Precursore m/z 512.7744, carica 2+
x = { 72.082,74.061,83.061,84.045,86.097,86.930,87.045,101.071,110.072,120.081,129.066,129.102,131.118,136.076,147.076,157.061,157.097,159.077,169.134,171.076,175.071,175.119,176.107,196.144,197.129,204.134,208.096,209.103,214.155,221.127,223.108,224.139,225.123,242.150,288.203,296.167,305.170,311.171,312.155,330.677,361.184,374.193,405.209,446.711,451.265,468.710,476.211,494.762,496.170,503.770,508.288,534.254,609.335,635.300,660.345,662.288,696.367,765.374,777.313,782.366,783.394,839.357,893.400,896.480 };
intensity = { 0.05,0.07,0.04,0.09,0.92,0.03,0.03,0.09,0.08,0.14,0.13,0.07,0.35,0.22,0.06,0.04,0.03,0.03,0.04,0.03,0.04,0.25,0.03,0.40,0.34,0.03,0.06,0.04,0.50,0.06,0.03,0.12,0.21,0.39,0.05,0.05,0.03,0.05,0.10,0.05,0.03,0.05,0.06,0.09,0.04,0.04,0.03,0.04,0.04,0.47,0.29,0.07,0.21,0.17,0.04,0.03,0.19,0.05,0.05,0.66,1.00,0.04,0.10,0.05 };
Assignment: QISSTGYLR (0.99)
Mods: none | Formula: C44H73N13O15 | Error: -0.6 ppm | Intensity explained: 60% | Backbone bonds with an ion: 8 of 8 | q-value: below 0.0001 | Neutral mass: 1023.534 Da | Stretches of unproven order: none
Ion assignments: immonium T = 74.061, immonium Q-NH3 = 84.045, immonium L/I = 86.097, a1 = 101.071, immonium Y = 136.076, int. SS-CO = 147.076, int. SS-H2O = 157.061, int. TG = 159.077, int. SS = 175.071, y1 = 175.119, a2 = 214.155, b2-H2O = 224.139, b2-NH3 = 225.123, b2 = 242.150, y2 = 288.203, y5-H2O(2+) = 296.167, y5(2+) = 305.170, b3-H2O = 311.171, b3-NH3 = 312.155, y3 = 451.265, prec-H2O(2+) = 503.770, y4 = 508.288, y5 = 609.335, y6 = 696.367, y7 = 783.394, y8 = 896.480

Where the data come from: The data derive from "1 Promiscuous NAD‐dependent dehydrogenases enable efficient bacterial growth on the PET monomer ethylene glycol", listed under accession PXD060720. The specimen is from Paracoccus denitrificans SD1. Conditions of this sample: material: cells. The digestion used trypsin. Instrument: Orbitrap Exploris 480, HCD.